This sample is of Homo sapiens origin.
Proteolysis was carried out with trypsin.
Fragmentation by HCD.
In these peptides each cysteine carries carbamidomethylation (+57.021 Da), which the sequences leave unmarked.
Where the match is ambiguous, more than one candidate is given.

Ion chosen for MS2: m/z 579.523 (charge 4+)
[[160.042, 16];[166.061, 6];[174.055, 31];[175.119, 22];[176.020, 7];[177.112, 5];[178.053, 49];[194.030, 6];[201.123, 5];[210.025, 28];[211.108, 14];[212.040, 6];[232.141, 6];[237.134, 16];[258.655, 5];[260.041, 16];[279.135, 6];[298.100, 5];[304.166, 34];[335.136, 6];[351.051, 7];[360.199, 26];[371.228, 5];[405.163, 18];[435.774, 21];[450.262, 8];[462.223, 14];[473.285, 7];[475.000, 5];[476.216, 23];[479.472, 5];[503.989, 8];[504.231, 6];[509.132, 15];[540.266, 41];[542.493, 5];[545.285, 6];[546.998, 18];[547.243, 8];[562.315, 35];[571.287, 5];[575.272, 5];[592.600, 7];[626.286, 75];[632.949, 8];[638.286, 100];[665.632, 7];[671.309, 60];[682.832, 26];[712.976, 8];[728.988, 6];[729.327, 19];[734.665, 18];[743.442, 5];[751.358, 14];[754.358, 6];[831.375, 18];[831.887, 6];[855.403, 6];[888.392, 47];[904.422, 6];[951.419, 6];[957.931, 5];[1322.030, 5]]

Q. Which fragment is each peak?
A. 175.119 = y1, 258.655 = y4++, 540.266 = y9++, 626.286 = y11++, 682.832 = y12++, 751.358 = y13++, 831.375 = y14++, 888.392 = y15++, 592.600 = y15+++, 638.286 = y16+++, 671.309 = y17+++, 734.665 = y18+++, 304.166 = b2, 951.419 = b7, 476.216 = b7++, 575.272 = p-NH3++++, 237.134 = internal VH

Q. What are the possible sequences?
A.
- IW[+3.9949]VHNCHIGDAFSEEANRR (0.85)

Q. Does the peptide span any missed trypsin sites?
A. Cleavage was missed after R18, for a total of 1.

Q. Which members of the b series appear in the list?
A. b2 and b7.